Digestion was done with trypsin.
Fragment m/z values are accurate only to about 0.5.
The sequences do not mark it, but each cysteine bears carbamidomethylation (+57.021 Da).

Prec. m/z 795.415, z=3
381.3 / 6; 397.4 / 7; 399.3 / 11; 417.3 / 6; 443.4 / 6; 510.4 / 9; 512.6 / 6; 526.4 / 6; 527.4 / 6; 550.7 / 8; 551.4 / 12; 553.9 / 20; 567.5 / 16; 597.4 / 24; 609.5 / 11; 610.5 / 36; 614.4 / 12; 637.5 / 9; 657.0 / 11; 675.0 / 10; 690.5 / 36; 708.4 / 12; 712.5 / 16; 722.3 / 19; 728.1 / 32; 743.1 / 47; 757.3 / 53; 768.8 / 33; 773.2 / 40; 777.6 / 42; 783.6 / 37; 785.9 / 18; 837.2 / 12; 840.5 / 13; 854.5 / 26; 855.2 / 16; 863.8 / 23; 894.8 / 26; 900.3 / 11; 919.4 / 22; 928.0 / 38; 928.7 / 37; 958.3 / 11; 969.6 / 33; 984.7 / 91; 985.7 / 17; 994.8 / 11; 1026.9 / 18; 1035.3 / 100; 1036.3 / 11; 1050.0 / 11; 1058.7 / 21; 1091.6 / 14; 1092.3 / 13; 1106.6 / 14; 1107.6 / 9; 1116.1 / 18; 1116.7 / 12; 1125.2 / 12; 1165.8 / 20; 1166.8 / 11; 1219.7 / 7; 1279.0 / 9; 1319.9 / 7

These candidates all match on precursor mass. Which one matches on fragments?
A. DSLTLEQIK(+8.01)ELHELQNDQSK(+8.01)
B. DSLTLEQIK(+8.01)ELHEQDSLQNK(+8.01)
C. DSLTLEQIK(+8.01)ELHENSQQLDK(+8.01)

B. Compare the matched b and y ions: 21 for A, 29 for B and 21 for C.

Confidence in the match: firm
Annotation: {"397.4": "y3+", "399.3": "b4-H2O+", "417.3": "b4+", "510.4": "y4+", "553.9": "y9++", "597.4": "y5+", "610.5": "y10++", "657.0": "y16+++", "675.0": "y11++", "690.5": "y17+++", "708.4": "b12++", "712.5": "y6+", "728.1": "y18+++", "743.1": "y12++", "757.3": "y19+++", "773.2": "b13++", "837.2": "b14++", "840.5": "y7+", "863.8": "y14++", "894.8": "b15++", "928.0": "y15++", "969.6": "y8+", "984.7": "y16++", "994.8": "b17++", "1035.3": "y17++", "1058.7": "b18++", "1091.6": "y18++", "1106.6": "y9+", "1107.6": "y9+ M+1", "1116.1": "b19++", "1165.8": "b10+", "1166.8": "b10+ M+1", "1219.7": "y10+", "1279.0": "b11+"}